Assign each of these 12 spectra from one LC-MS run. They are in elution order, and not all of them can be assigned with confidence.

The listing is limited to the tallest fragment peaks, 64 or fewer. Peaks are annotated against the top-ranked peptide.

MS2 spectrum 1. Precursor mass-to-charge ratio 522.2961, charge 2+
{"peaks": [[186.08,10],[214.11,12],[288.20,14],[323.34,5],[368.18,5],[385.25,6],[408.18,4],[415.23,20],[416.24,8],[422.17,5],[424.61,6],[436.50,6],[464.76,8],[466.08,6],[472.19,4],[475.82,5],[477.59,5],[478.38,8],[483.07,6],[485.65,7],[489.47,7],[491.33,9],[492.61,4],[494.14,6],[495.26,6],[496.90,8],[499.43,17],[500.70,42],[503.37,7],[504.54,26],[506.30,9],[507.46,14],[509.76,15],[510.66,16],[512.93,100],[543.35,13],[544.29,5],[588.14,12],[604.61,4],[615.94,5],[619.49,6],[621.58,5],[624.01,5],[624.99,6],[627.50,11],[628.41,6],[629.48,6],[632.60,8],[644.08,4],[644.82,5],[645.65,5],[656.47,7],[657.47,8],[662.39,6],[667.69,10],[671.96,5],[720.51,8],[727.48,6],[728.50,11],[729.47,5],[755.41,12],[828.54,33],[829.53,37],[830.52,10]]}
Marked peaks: 657.47 [y5], 728.50 [y6], 288.20 [y2 or a2], 512.93 [prec-H2O++], 729.47 [y6 13C]
ID: EE(+57.02)AIKQLR
P(correct): 0.25
Other candidates: E(+57.02)EAIKQLR (0.25); (+57.02)-EEAIKQLR (0.10)
Observed mass: 1042.578 Da

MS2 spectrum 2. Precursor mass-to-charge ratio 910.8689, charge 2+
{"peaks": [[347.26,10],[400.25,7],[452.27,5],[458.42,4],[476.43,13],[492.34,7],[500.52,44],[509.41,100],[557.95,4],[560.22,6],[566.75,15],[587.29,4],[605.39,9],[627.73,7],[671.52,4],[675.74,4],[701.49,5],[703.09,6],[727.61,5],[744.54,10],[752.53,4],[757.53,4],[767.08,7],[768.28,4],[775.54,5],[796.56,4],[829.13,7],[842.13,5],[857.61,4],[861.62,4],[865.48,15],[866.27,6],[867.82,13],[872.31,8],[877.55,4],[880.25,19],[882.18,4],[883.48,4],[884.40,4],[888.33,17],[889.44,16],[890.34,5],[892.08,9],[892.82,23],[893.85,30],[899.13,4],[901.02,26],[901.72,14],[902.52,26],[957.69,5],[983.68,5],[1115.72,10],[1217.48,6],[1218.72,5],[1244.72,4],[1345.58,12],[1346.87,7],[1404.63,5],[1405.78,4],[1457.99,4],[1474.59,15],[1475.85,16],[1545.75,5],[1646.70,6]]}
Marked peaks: 347.26 [y3], 476.43 [y4], 605.39 [y5], 500.52 [y8++], 1115.72 [y9], 1244.72 [y10], 1404.63 [y11], 703.09 [y11++], 767.08 [y12++], 1345.58 [b10], 1474.59 [b11], 1545.75 [b12], 1646.70 [b13], 587.29 [y5-H2O], 744.54 [y6-NH3], 400.25 [b3-NH3], 560.22 [b4-NH3], 901.72 [prec-H2O++], 1405.78 [y11 13C]
ID: C(+57.02)QQC(+57.02)EDQ(-17.03)QREEATR
P(correct): 0.35
Other candidates: C(+57.02)Q(-17.03)QC(+57.02)EDQQREEATR (0.15); C(+57.02)QQC(+57.02)EDQQ(-17.03)REEATR (0.10); C(+57.02)QQ(-17.03)C(+57.02)EDQQREEATR (0.10)
Observed mass: 1819.723 Da

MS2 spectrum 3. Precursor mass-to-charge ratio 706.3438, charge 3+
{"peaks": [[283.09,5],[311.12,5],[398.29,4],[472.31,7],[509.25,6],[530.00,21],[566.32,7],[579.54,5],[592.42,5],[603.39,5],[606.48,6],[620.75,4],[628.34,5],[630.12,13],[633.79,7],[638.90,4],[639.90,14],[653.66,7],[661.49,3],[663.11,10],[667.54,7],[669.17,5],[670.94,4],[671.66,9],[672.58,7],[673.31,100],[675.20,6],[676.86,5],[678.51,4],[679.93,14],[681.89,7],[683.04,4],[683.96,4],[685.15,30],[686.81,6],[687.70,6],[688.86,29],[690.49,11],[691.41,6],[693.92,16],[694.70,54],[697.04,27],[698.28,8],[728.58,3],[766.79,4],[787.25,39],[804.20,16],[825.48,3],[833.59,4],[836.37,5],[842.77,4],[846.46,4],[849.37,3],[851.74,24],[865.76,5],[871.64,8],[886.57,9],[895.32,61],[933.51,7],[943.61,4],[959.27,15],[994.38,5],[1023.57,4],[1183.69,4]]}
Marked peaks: 943.61 [y8], 530.00 [y9++], 630.12 [y11++], 693.92 [y12++], 787.25 [y13++], 851.74 [y14++], 895.32 [y15++], 959.27 [y17++], 639.90 [y17+++], 685.15 [y12-H2O++], 311.12 [b4-H2O]
ID: EAGASEWQTVN(+0.98)NKPIQDTK
P(correct): 0.80
Other candidates: EAGASEWQTVNN(+0.98)KPIQDTK (0.10); EAGASEWQTVNNKPIQ(+0.98)DTK (0.05)
From protein: Myomesin-3 (Myom3, A2ABU4); Location: 641-659; Observed mass: 2116.010 Da

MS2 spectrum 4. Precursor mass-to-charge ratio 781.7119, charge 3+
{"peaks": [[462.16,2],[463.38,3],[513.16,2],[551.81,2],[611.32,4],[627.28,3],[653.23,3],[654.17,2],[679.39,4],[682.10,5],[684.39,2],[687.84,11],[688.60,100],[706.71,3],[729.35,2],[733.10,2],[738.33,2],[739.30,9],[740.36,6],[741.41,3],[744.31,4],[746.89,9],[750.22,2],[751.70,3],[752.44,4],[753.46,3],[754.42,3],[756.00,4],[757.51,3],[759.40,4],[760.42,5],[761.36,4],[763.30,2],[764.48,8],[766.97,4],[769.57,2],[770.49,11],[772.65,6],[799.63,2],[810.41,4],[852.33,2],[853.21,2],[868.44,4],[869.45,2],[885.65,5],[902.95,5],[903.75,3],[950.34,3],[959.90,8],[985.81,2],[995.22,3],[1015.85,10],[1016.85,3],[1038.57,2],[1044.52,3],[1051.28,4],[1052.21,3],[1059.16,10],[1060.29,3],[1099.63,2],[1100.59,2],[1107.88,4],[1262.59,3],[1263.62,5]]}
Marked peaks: 513.16 [y4], 627.28 [y5], 868.44 [y7], 1015.85 [y17++], 739.30 [y18+++], 551.81 [b9++], 869.45 [y7 13C]
ID: KK(+57.02)MEGDLNEMEIQLNHSNR
P(correct): 0.15
Other candidates: K(+57.02)KMEGDLNEMEIQLNHSNR (0.05); KKM(+57.02)EGDLNEMEIQLNHSNR (0.05)
Observed mass: 2342.114 Da

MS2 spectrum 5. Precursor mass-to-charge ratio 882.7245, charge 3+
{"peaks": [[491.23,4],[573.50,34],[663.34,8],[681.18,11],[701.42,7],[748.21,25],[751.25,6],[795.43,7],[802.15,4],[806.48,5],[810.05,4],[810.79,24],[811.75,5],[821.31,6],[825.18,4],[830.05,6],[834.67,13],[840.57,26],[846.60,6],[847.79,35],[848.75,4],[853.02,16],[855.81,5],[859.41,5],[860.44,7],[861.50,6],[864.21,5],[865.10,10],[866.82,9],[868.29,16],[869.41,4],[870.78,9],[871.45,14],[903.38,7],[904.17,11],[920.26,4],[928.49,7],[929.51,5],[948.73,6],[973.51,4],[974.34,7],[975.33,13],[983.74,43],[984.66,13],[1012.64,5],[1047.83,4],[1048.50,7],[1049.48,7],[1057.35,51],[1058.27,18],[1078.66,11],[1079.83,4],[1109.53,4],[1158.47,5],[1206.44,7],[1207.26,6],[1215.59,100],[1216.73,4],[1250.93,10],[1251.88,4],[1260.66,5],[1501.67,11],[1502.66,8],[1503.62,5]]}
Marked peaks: 491.23 [y5], 701.42 [y7], 573.50 [y10++], 1260.66 [y11], 868.29 [y15++], 903.38 [y16++], 983.74 [y17++], 1057.35 [y18++], 681.18 [b5], 1501.67 [b12], 973.51 [b15++], 1078.66 [b17++], 1250.93 [b21++], 663.34 [b5-H2O], 810.79 [y14++ or b20+++], 1502.66 [b12 13C]
ID: C(+39.99)FDKFC(+57.02)ANTC(+57.02)VDC(+57.02)RKPISADAK
P(correct): 0.85
Bond coverage: 9 of 21; From protein: Four and a half LIM domains protein 1 (Fhl1, P97447); Location: 31-52; Observed mass: 2645.152 Da

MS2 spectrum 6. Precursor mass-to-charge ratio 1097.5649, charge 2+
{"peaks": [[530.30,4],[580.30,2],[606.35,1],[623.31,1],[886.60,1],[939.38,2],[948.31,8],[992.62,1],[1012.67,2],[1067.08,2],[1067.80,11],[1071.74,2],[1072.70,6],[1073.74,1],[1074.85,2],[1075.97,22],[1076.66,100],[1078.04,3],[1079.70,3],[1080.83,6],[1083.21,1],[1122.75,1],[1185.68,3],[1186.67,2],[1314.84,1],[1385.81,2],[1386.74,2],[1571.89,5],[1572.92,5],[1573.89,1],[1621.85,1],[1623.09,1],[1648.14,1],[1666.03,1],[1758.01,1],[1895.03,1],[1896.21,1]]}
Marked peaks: 530.30 [y4], 886.60 [y7], 1072.70 [y8], 1385.81 [y11], 580.30 [b5], 1073.74 [y8 13C], 1386.74 [y11 13C]
ID: KKHADSAAELAE(+57.02)QIDNLQR
P(correct): 0.35
Observed mass: 2193.115 Da

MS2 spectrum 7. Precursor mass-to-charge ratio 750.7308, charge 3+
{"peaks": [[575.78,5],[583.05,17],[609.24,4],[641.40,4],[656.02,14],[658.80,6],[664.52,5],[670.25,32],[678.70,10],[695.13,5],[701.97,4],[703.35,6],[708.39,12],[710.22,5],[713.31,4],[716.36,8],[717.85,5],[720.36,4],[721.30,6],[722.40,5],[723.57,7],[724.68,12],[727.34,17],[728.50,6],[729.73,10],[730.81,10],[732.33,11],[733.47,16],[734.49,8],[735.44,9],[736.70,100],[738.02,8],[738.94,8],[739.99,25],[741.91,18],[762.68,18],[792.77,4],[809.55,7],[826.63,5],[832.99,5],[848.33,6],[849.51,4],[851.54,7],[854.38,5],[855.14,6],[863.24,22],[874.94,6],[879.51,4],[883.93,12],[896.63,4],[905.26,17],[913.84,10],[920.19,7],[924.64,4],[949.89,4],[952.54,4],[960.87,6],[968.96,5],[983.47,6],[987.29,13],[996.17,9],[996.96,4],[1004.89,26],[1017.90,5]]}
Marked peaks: 735.44 [y13++], 905.26 [y16++], 1004.89 [y18++], 670.25 [y18+++]
ID: IEAQNKPFD(+57.02)AKSSVFVVDAK
P(correct): 0.15
Other candidates: IEAQNK(+57.02)PFDAKSSVFVVDAK (0.15)
Observed mass: 2249.171 Da

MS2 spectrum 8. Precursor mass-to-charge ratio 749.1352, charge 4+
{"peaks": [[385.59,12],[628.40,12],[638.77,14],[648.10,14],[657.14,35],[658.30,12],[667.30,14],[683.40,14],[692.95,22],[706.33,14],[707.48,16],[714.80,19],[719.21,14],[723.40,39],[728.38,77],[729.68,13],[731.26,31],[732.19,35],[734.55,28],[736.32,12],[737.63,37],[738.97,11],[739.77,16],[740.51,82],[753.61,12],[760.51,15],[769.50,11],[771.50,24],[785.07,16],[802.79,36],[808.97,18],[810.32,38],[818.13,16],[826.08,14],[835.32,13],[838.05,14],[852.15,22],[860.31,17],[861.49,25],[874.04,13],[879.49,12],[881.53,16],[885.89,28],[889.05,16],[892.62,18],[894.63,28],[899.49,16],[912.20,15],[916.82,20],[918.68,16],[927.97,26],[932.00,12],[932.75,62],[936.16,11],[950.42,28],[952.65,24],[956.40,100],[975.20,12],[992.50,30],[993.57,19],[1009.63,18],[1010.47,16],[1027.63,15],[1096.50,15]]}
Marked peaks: 918.68 [y8], 802.79 [y14++], 835.32 [b7], 753.61 [b13++], 810.32 [b14++], 874.04 [b15++], 731.26 [b19+++]
ID: KALQEAH(+57.02)QQALDDLQAEEDKVNTLTK
P(correct): 0.20
Other candidates: K(+57.02)ALQEAHQQALDDLQAEEDKVNTLTK (0.20); (+57.02)-KALQEAHQQALDDLQAEEDKVNTLTK (0.15); KALQE(+57.02)AHQQALDDLQAEEDKVNTLTK (0.10)
Observed mass: 2992.512 Da

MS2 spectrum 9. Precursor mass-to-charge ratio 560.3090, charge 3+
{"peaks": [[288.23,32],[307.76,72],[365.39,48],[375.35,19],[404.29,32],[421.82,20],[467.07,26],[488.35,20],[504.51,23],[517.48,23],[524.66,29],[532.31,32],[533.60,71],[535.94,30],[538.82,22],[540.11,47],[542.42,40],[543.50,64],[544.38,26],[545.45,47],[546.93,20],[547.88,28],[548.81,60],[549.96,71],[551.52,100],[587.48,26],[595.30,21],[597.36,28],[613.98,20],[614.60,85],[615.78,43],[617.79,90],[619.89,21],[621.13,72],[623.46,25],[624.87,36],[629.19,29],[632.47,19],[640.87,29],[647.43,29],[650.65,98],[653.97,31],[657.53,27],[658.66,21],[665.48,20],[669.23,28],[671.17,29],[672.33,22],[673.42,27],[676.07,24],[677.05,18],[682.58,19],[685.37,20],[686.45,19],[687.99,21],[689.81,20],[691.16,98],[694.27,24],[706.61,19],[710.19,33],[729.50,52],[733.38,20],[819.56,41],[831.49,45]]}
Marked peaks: 404.29 [y3], 517.48 [y4], 614.60 [y5], 729.50 [y6], 421.82 [y7++], 288.23 [b3], 533.60 [b10++], 615.78 [y5 13C]
ID: ETGVHSLLIDPLTQR
P(correct): 0.30
Other candidates: RSKTSNYLISLDPK(+57.02) (0.05)
Observed mass: 1677.905 Da

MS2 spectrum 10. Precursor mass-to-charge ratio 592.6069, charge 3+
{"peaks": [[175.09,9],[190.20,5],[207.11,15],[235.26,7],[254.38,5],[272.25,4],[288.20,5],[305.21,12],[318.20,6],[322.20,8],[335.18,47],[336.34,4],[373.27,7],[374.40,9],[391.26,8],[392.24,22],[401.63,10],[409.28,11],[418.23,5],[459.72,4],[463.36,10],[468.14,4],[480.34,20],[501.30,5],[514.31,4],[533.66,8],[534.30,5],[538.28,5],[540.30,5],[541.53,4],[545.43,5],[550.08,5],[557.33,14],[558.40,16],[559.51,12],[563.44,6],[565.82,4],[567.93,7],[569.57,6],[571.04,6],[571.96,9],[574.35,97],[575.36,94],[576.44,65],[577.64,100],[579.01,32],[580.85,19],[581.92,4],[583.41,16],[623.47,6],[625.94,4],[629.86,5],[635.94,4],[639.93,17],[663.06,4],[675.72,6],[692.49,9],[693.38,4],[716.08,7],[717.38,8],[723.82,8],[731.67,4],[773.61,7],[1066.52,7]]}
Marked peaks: 175.09 [y1], 322.20 [y2], 409.28 [y3], 480.34 [y4], 692.49 [y6], 629.86 [y11++], 773.61 [y14++], 305.21 [y2-NH3], 391.26 [y3-H2O], 392.24 [y3-NH3], 463.36 [y4-NH3], 533.66 [b10-H2O++], 583.41 [b11-H2O++], 639.93 [b12-H2O++], 693.38 [y6 13C]
ID: ETADTDTAEQVIASFR, carrying a sodium ion in place of a proton (+21.982 Da) at an undetermined site
P(correct): 0.40
Observed mass: 1774.799 Da

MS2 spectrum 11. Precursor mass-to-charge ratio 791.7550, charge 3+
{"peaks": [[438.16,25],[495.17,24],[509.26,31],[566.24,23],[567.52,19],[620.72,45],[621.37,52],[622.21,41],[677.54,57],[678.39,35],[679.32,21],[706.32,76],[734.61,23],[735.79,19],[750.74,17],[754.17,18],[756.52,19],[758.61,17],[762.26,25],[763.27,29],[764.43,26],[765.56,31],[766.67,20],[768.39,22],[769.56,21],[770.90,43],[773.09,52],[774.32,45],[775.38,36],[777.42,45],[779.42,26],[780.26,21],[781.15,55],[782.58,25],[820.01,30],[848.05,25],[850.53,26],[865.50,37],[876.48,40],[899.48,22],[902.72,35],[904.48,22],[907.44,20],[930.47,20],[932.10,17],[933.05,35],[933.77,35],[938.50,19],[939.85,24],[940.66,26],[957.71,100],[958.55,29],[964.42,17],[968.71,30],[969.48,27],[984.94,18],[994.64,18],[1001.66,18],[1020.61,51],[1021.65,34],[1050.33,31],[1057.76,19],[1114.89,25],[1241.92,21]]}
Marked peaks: 438.16 [y4], 509.26 [y5], 850.53 [y8], 1020.61 [y10], 567.52 [y11++], 1057.76 [y20++], 756.52 [b7], 620.72 [b11++], 677.54 [b12++], 706.32 [b13++], 762.26 [b14++], 820.01 [b15++], 876.48 [b16++], 933.05 [b17++], 968.71 [b18++], 1050.33 [b19++], 1021.65 [y10 13C]
ID: (+57.02)-AMGVDPQQKVELGIDLLAYGAK
P(correct): 0.25
Other candidates: AMGVDPQQK(+57.02)VELGIDLLAYGAK (0.15); AM(+57.02)GVDPQQKVELGIDLLAYGAK (0.10); AMGVDPQQKVE(+57.02)LGIDLLAYGAK (0.10)
Observed mass: 2372.243 Da

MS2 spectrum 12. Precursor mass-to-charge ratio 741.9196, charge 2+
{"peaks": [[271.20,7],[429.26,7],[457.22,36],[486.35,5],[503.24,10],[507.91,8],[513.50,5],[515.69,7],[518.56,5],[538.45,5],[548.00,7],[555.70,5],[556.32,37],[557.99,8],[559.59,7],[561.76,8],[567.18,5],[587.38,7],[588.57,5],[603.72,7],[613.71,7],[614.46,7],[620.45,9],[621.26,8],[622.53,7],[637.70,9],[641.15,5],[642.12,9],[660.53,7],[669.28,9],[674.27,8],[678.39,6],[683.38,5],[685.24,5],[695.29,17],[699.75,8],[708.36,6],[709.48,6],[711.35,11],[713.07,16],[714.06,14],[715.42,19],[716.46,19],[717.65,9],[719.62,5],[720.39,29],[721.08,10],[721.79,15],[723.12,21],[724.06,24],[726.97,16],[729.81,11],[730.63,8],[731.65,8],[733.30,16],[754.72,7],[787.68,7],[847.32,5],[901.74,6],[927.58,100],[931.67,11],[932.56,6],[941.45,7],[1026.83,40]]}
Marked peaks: 660.53 [y6], 927.58 [y9], 1026.83 [y10], 271.20 [b3], 457.22 [b4], 556.32 [b5], 538.45 [b5-H2O], 429.26 [a4]
ID: (+43.01)-GIGWVPIGSLDVVK
P(correct): 0.30
Observed mass: 1481.825 Da

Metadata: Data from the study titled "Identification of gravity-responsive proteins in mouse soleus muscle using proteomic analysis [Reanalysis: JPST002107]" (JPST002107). Biological source: Mus musculus. The sample: strain: C57BL/6J; material: soleus muscle; treatment: hindlimb unloading. Digestion enzyme: trypsin. Spectra were acquired on LTQ Orbitrap Elite. The fragment scans are low resolution (about ±0.5 m/z).